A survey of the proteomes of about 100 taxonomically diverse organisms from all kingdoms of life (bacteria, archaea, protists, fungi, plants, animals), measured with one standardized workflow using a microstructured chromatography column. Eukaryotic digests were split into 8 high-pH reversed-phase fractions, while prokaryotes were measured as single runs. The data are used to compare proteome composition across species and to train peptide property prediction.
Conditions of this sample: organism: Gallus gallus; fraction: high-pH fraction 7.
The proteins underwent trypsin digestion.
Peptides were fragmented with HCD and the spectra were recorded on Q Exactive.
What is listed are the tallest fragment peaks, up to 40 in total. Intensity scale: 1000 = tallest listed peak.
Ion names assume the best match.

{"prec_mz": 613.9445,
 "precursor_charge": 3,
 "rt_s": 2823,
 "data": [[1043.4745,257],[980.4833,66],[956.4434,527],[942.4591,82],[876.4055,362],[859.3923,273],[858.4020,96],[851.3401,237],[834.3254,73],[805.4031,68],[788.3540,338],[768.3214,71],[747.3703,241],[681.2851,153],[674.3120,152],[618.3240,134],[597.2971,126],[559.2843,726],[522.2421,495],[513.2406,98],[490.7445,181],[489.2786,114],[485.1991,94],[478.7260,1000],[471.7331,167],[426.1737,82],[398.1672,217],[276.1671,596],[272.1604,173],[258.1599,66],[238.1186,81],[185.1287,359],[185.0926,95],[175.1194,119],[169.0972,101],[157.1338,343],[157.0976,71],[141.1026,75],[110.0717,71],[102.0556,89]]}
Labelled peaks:
| m/z | ion |
|---|---|
| 175.12 | y1+ +R |
| 489.28 | y4+ +TNV |
| 618.32 | y5+ +E |
| 747.37 | y6+ +E |
| 876.41 | y7+ +E |
| 851.34 | b8+ |
| 426.17 | b8++ |
| 858.40 | y7-H2O+ |
| 102.06 | immonium E |
| 110.07 | immonium H |
Proposed peptides: {"NGNGHQNEIEEETNVR": "good"}
Mods: none
Chemical formula: C72H114N26O31
Precursor error: -1.4 ppm
Intensity explained: 18%
Neutral mass: 1838.812 Da
Cleavage: one end was not made by the enzyme
Residues whose order the peaks leave open: N1-E8, T13-V15